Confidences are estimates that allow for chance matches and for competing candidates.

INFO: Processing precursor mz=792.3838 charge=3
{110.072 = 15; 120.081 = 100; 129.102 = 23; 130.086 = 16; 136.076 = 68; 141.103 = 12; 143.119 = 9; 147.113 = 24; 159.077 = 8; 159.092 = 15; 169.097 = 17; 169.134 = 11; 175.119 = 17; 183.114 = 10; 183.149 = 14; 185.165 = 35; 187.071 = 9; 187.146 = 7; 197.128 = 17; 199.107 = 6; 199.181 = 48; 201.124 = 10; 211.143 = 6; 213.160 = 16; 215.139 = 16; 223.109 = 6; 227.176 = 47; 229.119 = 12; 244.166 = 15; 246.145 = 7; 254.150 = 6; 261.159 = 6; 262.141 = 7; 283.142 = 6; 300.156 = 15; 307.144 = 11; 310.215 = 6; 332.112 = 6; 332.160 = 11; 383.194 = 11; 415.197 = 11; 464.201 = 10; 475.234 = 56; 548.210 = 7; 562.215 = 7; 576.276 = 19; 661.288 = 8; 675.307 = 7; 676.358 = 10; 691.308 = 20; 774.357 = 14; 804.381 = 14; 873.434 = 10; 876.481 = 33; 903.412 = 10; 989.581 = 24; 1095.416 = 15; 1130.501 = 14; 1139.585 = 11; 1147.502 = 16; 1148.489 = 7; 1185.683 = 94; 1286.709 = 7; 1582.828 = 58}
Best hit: LVSDEMVVELIDNNLDTPAC[+57.0215]K
Estimated confidence: 99%
Competing matches: n/a
Modifications: carbamidomethylation on C20
Monoisotopic mass: 2374.1396 Da
Error: -4.2 ppm
Intensity explained: 24%
Observed mass: 2374.130 Da
Residues the ladder does not order: L1-V2, S3-M6, E9-I11, D12-N14, P18-A19
Fragment ions:
129.102: y_1-H2O+
130.086: y_1-NH3+
147.113: y_1+
185.165: a_2+
213.160: b_2+
307.144: y_2+
475.234: y_4+
576.276: y_5+
675.307: b_6+
691.308: y_6+
774.357: b_7+
804.381: y_7+
873.434: b_8+
1147.502: y_10+

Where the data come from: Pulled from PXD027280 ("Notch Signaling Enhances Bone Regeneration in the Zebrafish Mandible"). Sample source (organism): Danio rerio. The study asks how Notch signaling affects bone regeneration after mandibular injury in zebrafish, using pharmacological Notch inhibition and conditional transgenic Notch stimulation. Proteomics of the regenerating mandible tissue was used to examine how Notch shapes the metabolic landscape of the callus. Conditions of this sample: material: regenerating mandible tissue. Proteins were proteolysed with trypsin. Acquired on Q Exactive HF. Where isotope peaks gave a fragment's charge, it was converted to its singly charged m/z.